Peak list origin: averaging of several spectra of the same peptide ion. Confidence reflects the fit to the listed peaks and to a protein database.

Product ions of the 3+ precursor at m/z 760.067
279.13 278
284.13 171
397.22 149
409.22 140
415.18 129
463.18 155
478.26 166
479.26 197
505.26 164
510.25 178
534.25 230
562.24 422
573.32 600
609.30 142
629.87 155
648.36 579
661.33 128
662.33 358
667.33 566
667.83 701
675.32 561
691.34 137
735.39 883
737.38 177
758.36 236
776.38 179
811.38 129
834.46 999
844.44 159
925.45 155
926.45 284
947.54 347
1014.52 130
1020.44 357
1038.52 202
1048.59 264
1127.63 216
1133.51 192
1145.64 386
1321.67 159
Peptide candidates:
#1 FADEVLTEDLPTIVSGISFPK (prob. 0.99)
Mods: none
Chemical formula: C105H164N22O34
Order taken from the database: F1-E4, E8-D9, G16-I17, S18-K21
Fragment matches:
478.26,y4
648.36,y6
735.39,y7
834.46,y8
947.54,y9
1048.59,y10
1145.64,y11
573.32,y11(2+)
629.87,y12(2+)
463.18,b4
562.24,b5
675.32,b6
776.38,b7
1020.44,b9
1133.51,b10
409.22,y8-17(2+)
1127.63,y11-18
758.36,b7-18
534.25,a5
415.18,ADEV internal

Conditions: Sample source (organism): Zea mays. The peptide ions were fragmented by CID.